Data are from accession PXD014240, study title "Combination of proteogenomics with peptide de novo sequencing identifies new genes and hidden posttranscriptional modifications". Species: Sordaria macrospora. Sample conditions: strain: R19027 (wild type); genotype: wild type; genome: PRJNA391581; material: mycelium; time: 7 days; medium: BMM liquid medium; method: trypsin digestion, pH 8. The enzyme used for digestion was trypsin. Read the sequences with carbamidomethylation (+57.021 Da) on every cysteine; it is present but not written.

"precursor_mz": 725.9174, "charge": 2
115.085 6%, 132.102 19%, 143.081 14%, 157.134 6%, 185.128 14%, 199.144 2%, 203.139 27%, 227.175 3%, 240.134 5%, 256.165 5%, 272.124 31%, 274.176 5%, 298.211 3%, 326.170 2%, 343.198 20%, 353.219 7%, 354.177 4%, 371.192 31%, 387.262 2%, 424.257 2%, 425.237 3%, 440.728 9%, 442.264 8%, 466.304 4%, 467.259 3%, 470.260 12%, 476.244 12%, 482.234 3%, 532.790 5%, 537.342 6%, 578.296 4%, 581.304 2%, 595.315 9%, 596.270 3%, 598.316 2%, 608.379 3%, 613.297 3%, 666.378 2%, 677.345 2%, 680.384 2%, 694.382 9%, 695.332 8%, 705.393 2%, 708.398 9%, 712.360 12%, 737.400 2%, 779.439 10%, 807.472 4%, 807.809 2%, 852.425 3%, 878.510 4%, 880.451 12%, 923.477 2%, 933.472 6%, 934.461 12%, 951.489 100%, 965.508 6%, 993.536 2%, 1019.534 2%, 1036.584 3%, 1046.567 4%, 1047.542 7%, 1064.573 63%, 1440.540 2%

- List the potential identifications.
  VGDVVGANPAAILAAL (confidence 0.99)

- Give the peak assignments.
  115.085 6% AA-CO internal, 132.102 19% y1, 143.081 14% AA internal, 157.134 6% unknown, 185.128 14% y2-H2O, 199.144 2% VV internal, 203.139 27% y2, 227.175 3% IL internal, 240.134 5% PAA internal, 256.165 5% y3-H2O, 272.124 31% b3, 274.176 5% y3, 298.211 3% AIL internal, 326.170 2% unknown, 343.198 20% a4, 353.219 7% PAAI internal, 354.177 4% ANPA internal, 371.192 31% b4, 387.262 2% y4, 424.257 2% unknown, 425.237 3% unknown, 440.728 9% unknown, 442.264 8% a5, 466.304 4% PAAIL internal, 467.259 3% unknown, 470.260 12% b5, 476.244 12% unknown, 482.234 3% unknown, 532.790 5% unknown, 537.342 6% PAAILA internal, 578.296 4% unknown, 581.304 2% unknown, 595.315 9% unknown, 596.270 3% unknown, 598.316 2% b7, 608.379 3% unknown, 613.297 3% unknown, 666.378 2% unknown, 677.345 2% unknown, 680.384 2% unknown, 694.382 9% unknown, 695.332 8% b8-NH3, 705.393 2% unknown, 708.398 9% unknown, 712.360 12% b8, 737.400 2% unknown, 779.439 10% unknown, 807.472 4% unknown, 807.809 2% unknown, 852.425 3% unknown, 878.510 4% unknown, 880.451 12% b10, 923.477 2% unknown, 933.472 6% b11-H2O, 934.461 12% b11-NH3, 951.489 100% b11, 965.508 6% unknown, 993.536 2% unknown, 1019.534 2% unknown, 1036.584 3% a12, 1046.567 4% b12-H2O, 1047.542 7% b12-NH3, 1064.573 63% b12, 1440.540 2% unknown

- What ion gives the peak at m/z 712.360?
  At m/z 712.360: b8, corresponding to the first 8 residues (VGDVVGAN), charge 1+.

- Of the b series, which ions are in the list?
  b3, b4, b5, b7, b8, b10, b11 and b12.